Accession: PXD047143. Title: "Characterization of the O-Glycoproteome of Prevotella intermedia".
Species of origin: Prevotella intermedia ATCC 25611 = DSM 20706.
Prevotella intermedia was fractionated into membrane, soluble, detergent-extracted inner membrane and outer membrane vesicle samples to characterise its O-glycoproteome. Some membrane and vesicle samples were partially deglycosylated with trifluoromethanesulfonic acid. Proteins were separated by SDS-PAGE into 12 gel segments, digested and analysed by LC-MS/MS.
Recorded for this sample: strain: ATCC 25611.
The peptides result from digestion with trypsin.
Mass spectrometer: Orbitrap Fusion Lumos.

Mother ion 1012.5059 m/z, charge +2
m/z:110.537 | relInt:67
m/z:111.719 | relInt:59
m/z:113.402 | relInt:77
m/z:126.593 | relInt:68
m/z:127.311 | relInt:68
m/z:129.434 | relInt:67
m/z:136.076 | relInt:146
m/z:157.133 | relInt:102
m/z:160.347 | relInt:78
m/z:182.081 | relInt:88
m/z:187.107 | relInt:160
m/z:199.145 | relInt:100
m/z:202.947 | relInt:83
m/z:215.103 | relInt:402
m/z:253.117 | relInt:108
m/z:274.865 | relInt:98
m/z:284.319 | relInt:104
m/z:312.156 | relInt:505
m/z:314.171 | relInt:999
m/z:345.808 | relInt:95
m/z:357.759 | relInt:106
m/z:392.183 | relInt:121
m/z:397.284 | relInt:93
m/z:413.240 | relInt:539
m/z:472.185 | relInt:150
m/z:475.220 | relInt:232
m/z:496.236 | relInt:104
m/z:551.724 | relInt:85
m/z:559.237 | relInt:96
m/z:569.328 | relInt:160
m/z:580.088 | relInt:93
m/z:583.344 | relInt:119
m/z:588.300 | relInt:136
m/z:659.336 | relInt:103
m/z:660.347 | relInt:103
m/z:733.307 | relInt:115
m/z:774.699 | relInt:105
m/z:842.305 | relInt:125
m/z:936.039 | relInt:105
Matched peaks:
mz,ion
136.08,imm Y
182.08,y1
187.11,a2
199.15,VV internal
215.10,b2
253.12,y2
312.16,PVD internal
314.17,b3
392.18,DYL internal
397.28,VVVV internal
413.24,b4
472.19,C(+57.02)PVD internal
475.22,PVDY internal
569.33,b6
588.30,PVDYL internal
Top candidate: DVVVVGINDLC(+57.02)PVDYLAY, 85%
Mods: carbamidomethylation on C11 | Calculated mass: 2022.9972 Da | Mass error: +0.0 ppm | Intensity explained: 64% | Backbone bonds with an ion: 6 of 17 | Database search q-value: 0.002 | Peptide ends: one end was not made by the enzyme | Order not shown by the fragments: D1-V2, V5-G6, I7-L16